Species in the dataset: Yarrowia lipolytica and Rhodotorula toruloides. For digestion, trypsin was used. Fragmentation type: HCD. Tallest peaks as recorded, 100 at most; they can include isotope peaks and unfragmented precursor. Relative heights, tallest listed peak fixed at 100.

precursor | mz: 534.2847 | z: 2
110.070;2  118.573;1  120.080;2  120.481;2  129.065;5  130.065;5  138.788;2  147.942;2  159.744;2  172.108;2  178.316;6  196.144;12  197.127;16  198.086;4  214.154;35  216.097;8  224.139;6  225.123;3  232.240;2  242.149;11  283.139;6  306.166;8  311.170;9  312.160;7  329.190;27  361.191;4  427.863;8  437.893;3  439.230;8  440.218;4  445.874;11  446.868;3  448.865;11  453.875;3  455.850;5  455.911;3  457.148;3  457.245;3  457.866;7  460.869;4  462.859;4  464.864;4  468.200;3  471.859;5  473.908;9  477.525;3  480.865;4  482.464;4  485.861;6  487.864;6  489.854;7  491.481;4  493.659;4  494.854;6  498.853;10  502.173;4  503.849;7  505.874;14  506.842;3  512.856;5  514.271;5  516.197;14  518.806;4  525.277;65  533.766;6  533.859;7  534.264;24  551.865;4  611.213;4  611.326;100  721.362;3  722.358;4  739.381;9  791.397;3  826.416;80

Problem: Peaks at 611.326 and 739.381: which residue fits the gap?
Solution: Subtraction gives 128.055, which matches the residue mass of glutamine (Q) (128.059).

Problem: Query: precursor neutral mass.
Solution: That works out to 1066.555 Da: (m/z − 1.00728) × 2.

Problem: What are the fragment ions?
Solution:
m/z 329.19: y3
m/z 514.27: y5
m/z 306.17: y6²⁺
m/z 826.42: y8
m/z 242.15: b2
m/z 457.25: b4
m/z 611.33: b6
m/z 739.38: b7
m/z 224.14: b2-H2O
m/z 225.12: b2-NH3
m/z 311.17: b3-H2O
m/z 312.16: b3-NH3
m/z 439.23: b4-H2O
m/z 440.22: b4-NH3
m/z 721.36: b7-H2O
m/z 722.36: b7-NH3
m/z 214.15: a2
m/z 525.28: precursor-H2O²⁺
m/z 198.09: int SQ-H2O
m/z 216.10: int SQ
m/z 283.14: int QPG

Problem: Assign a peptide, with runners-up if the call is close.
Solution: QISQPGQPGR - 0.95

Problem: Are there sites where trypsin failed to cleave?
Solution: There are none.

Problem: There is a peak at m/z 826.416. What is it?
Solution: The peak at m/z 826.416 is the ion y8, which here means the last 8 residues (SQPGQPGR), charge 1+.

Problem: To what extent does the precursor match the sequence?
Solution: Theoretical m/z 534.2833; mass error +2.7 ppm.

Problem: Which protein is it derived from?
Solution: RHTO0S26e00430g2_1 (RHTO0S_26e00430g, A0A061BJ08, Rhodotorula toruloides), residues 393 to 402; it is shared, with other genes numbering 3.